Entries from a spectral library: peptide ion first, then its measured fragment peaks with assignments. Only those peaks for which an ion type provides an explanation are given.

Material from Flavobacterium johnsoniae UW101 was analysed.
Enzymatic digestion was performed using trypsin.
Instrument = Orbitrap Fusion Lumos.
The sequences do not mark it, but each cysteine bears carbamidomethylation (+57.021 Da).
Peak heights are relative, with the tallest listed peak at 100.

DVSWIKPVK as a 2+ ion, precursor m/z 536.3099
129.1013 15 y1-H2O
130.0853 7 y1-NH3
147.1119 15 y1
159.0907 16 immonium W
169.1326 3 internal PV-CO
187.1067 100 a2
197.1274 4 internal PV
215.1015 24 b2
242.1851 9 internal IK
246.1224 13 internal SW-CO
246.1800 3 y2
256.1066 2 internal SW-H2O
272.1743 3 internal WI-CO
274.1171 33 internal SW
284.1229 3 b3-H2O
300.1691 3 internal WI
302.1334 8 b3
325.2218 8 y3-H2O
343.2322 42 y3
385.7479 4 y6²⁺
387.2006 10 internal SWI
429.2635 20 y7²⁺
453.3155 4 y4-H2O
470.2006 6 b4-H2O
471.3264 20 y4
478.7975 2 y8²⁺
488.2110 3 b4
584.4094 29 y5
770.4868 17 y6
857.5182 46 y7
Confidence in the match: confident

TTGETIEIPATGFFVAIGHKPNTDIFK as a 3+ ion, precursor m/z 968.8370
159.0752 11 internal TG
169.0960 16 internal PA
175.1066 15 a2
185.0910 14 b2-H2O
187.0702 16 internal GE
187.1429 19 internal TI-CO
203.1016 18 b2
213.0853 12 internal ET-H2O
215.1379 32 internal TI
231.0965 9 internal ET
242.1125 22 b3-H2O
243.1326 15 internal IE
252.1328 10 internal PAT-H2O
266.1592 9 internal HK
270.1073 20 internal TGE-H2O
270.1435 18 internal PAT
288.1177 31 internal TGE
294.1801 18 y2
326.1696 12 internal ETI-H2O
327.1641 15 internal PATG
344.1801 29 internal ETI
371.1544 25 b4-H2O
389.1653 26 b4
407.2628 9 y3
428.1756 30 internal PNTD
472.2013 19 b5-H2O
474.2325 22 internal PATGF
541.2587 14 internal PNTDI
575.3009 10 a6
585.2858 15 b6-H2O
603.2921 16 b6
621.3012 27 internal PATGFF
714.3275 21 b7-H2O
816.4202 12 y7-H2O
827.4125 13 b8-H2O
834.4318 100 y7
962.5229 28 y8
1021.5450 9 y19-H2O²⁺
1030.5472 34 y19²⁺
1031.0468 55 y19²⁺ iso1
1099.5801 24 y9
1156.6035 43 y10
1269.6853 25 y11
1340.7257 50 y12
1439.7920 20 y13
1586.8512 15 y14
1587.8633 19 y14 iso1
Confidence in the match: confident

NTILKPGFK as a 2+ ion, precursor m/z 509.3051
120.0799 2 immonium F
129.1013 22 y1-H2O
130.0853 7 y1-NH3
147.1118 11 y1
155.0805 3 internal PG
187.1431 13 internal TI-CO
188.1019 29 a2
197.1272 3 internal TI-H2O
198.0862 16 b2-H2O
199.0703 3 b2-NH3
199.1794 3 internal IL-CO
215.1378 5 internal TI
216.0967 34 b2
227.1742 2 internal IL
242.1851 4 internal LK
276.1696 2 y2-H2O
283.1751 7 internal KPG
294.1799 5 y2
301.1855 2 a3
302.1483 8 internal PGF
311.1699 13 b3-H2O
312.1535 2 b3-NH3
329.1803 9 b3
351.2011 5 y3
401.7608 6 y7²⁺
430.2424 12 y4-H2O
443.2786 2 y8-H2O²⁺
448.2532 100 y4
452.2842 7 y8²⁺
500.3002 6 precursor-H2O²⁺
500.7959 8 precursor-NH3²⁺
576.3470 27 y5
689.4299 58 y6
802.5132 40 y7
871.4932 1 b8
903.5597 3 y8
Confidence in the match: confident

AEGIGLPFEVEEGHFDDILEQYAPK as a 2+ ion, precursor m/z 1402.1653
201.0858 14 b2
217.1324 17 internal PF-CO
226.1539 20 y2-H2O
228.1331 12 internal GIG
244.1644 100 y2
245.1273 18 internal PF
258.1071 42 b3
315.2015 36 y3
343.1962 15 a4
371.1908 16 b4
374.1693 48 internal PFE
400.2172 21 a5
410.2017 8 b5-H2O
428.2121 24 b5
473.2375 23 internal PFEV
478.2638 20 y4
513.3008 34 a6
523.2852 12 b6-H2O
541.2957 11 b6
589.2957 7 y5-NH3
602.2794 13 internal PFEVE
606.3217 16 y5
731.3210 10 internal PFEVEE
735.3640 17 y6
848.4468 16 y7
961.5302 14 y8
1076.5565 14 y9
1132.0242 23 y19²⁺
1191.5804 13 y10
1338.6488 19 y11
1475.7054 12 y12
1532.7266 19 y13
1661.7672 10 y14
1790.8104 9 y15
Confidence in the match: confident